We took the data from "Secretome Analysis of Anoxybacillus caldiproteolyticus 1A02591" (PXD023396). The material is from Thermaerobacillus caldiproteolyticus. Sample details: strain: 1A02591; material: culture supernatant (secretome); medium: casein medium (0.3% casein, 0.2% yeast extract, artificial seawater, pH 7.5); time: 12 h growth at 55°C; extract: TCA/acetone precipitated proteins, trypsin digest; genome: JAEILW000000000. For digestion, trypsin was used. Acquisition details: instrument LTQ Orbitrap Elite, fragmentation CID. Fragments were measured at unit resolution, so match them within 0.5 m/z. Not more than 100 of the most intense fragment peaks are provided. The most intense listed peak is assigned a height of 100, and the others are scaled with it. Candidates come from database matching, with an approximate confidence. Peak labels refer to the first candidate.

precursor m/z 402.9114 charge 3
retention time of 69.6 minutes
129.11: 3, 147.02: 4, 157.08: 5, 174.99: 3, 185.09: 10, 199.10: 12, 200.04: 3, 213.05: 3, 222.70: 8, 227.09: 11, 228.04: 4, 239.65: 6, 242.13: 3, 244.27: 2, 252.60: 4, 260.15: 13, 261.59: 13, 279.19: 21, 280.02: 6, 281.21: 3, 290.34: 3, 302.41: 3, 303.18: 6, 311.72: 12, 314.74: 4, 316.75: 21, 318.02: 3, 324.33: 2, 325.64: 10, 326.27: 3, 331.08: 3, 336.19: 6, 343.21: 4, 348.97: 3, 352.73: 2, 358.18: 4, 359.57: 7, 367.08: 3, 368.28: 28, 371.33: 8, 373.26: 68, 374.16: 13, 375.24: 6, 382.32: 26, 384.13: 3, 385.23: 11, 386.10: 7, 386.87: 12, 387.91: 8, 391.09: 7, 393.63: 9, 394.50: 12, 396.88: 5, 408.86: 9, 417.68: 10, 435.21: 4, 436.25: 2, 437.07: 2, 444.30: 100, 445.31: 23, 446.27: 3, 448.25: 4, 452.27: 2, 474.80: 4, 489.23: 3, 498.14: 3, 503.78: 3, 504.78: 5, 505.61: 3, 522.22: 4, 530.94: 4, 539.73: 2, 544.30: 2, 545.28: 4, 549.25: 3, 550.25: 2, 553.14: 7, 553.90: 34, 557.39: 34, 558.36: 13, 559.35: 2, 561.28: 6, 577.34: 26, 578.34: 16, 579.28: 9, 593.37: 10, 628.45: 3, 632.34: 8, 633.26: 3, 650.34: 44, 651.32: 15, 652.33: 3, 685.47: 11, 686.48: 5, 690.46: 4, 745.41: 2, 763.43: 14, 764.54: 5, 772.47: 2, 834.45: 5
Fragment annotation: y1 +K (147.02), y2 +I (260.15), y3 +L (373.26), y4 +A (444.30), y4++ (222.70), y5 +L (557.39), y5++ (279.19), y6 +A (628.45), y6++ (314.74), y7 +G (685.47), y8 +S (772.47), y8++ (386.87), b2 +TP (199.10), b3 +H (336.19), b4 +V (435.21), b5 +S (522.22), b5++ (261.59), b7 +GA (650.34), b7++ (325.64), b8 +L (763.43), b8++ (382.32), b9 +A (834.45), b9++ (417.68), b7-H2O (632.34), b7-H2O++ (316.75), b9-H2O++ (408.86), y3 isotope (374.16), y4 isotope (445.31), y5 isotope (558.36), b7-H2O isotope (633.26), b7 isotope (651.32), y7 isotope (686.48), b8 isotope (764.54)
Peptide call: TPHVSGALALIK 0.99
Modifications: none
Chemical formula: C55H95N15O15
Explained intensity: 58%
Backbone bonds with an ion: 10 of 11
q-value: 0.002
Protein: Major intracellular serine protease (HNR31_003402, A0A7V9Z9R1)
Residues: 254-265
Observed mass: 1205.712 Da
Cleavage: one end was not made by the enzyme